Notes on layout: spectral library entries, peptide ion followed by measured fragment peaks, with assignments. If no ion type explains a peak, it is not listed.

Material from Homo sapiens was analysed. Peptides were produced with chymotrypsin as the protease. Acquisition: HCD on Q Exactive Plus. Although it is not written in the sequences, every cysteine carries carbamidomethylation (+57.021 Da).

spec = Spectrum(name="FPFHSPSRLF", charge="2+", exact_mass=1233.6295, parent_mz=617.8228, peaks=[
    (110.072, 48, "imm(H)"),
    (120.081, 100, "imm(F)"),
    (166.086, 38, "y1"),
    (217.133, 35, "a2"),
    (225.098, 10, "int HS"),
    (245.129, 33, "b2"),
    (279.170, 17, "y2"),
    (285.134, 12, "int FH"),
    (374.185, 9, "b3-H2O"),
    (382.188, 8, "int PFH"),
    (413.222, 27, "y7-H2O 2+"),
    (422.227, 42, "y7 2+"),
    (478.740, 7, "b8 2+"),
    (486.756, 9, "y8-H2O 2+"),
    (495.760, 10, "y8 2+"),
    (501.260, 11, "a4"),
    (529.258, 7, "b4"),
    (535.281, 22, "b9 2+"),
    (544.289, 38, "y9 2+"),
    (608.819, 18, "precursor-H2O 2+"),
    (706.389, 79, "y6"),
    (843.447, 51, "y7"),
    (990.517, 39, "y8")
])
P(correct): 99%

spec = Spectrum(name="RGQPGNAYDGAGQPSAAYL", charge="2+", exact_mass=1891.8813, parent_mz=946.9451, peaks=[
    (136.076, 29, "imm(Y)"),
    (157.097, 3, "int PS-CO"),
    (167.081, 10, "int PS-H2O"),
    (185.092, 8, "int PS"),
    (186.087, 7, "int GQ"),
    (207.112, 8, "int AY-CO"),
    (226.117, 4, "int QP"),
    (235.108, 9, "int AY"),
    (238.118, 30, "int PSA-H2O"),
    (256.129, 28, "int PSA"),
    (295.165, 23, "y2"),
    (306.144, 4, "int AAY"),
    (314.195, 3, "a3"),
    (327.166, 46, "int PSAA"),
    (342.188, 29, "b3"),
    (490.230, 20, "int PSAAY"),
    (508.732, 6, "b10 2+"),
    (544.248, 11, "b11 2+"),
    (572.761, 4, "b12 2+"),
    (610.304, 7, "b6"),
    (618.249, 4, "int PGNAYD"),
    (621.323, 40, "y6"),
    (627.789, 4, "b13-H2O 2+"),
    (628.281, 4, "b13-NH3 2+"),
    (636.790, 9, "b13 2+"),
    (681.344, 11, "b7"),
    (685.310, 4, "b14 2+"),
    (719.822, 4, "b15-H2O 2+"),
    (728.826, 4, "b15 2+"),
    (755.341, 5, "b16-H2O 2+"),
    (764.352, 3, "b16 2+"),
    (791.359, 5, "b17-NH3 2+"),
    (799.867, 4, "b17 2+"),
    (800.368, 5, "b17 2+ isotope"),
    (844.403, 12, "b8"),
    (959.431, 23, "b9"),
    (1016.456, 7, "b10"),
    (1059.496, 6, "a11"),
    (1087.489, 20, "b11"),
    (1144.511, 13, "b12"),
    (1244.573, 20, "a13"),
    (1272.571, 100, "b13"),
    (1527.676, 5, "b16"),
    (1598.731, 7, "b17")
])
P(correct): 99%

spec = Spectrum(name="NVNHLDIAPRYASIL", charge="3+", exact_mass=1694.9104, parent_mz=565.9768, peaks=[
    (110.071, 10, "imm(H)"),
    (132.102, 100, "y1"),
    (136.076, 5, "imm(Y)"),
    (173.128, 8, "int SI-CO"),
    (186.123, 22, "a2"),
    (201.123, 7, "int SI"),
    (214.118, 13, "b2"),
    (245.186, 5, "y2"),
    (252.109, 9, "int NH"),
    (437.225, 9, "a4"),
    (465.220, 17, "b4"),
    (550.310, 6, "a5"),
    (575.292, 9, "int PRYAS"),
    (578.302, 13, "b5"),
    (647.336, 7, "b11 2+"),
    (674.342, 10, "b12-NH3 2+"),
    (682.856, 17, "b12 2+"),
    (688.377, 6, "int PRYASI"),
    (693.330, 22, "b6"),
    (717.366, 49, "b13-H2O 2+"),
    (726.372, 93, "b13 2+"),
    (773.909, 11, "b14-H2O 2+"),
    (774.407, 12, "b14-H2O 2+ isotope"),
    (782.913, 11, "b14 2+"),
    (806.411, 13, "b7"),
    (819.470, 21, "y7"),
    (877.449, 9, "b8"),
    (1100.599, 5, "y10-H2O")
])
P(correct): 99%

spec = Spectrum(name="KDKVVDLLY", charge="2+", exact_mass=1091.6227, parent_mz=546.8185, peaks=[
    (136.076, 59, "imm(Y)"),
    (182.081, 100, "y1"),
    (199.181, 12, "int LL-CO"),
    (201.123, 16, "int DL-CO"),
    (215.102, 5, "int VD"),
    (227.175, 6, "int LL"),
    (229.119, 14, "int DL"),
    (244.129, 6, "b2"),
    (295.165, 32, "y2"),
    (328.186, 7, "int VDL"),
    (343.197, 8, "b6 2+"),
    (372.225, 10, "b3"),
    (391.227, 5, "b7-NH3 2+"),
    (399.740, 28, "b7 2+"),
    (453.283, 8, "b4-H2O"),
    (471.293, 14, "b4"),
    (570.363, 16, "b5"),
    (667.378, 6, "b6-H2O"),
    (685.385, 19, "b6"),
    (780.461, 8, "b7-H2O"),
    (798.465, 67, "b7")
])
P(correct): 99%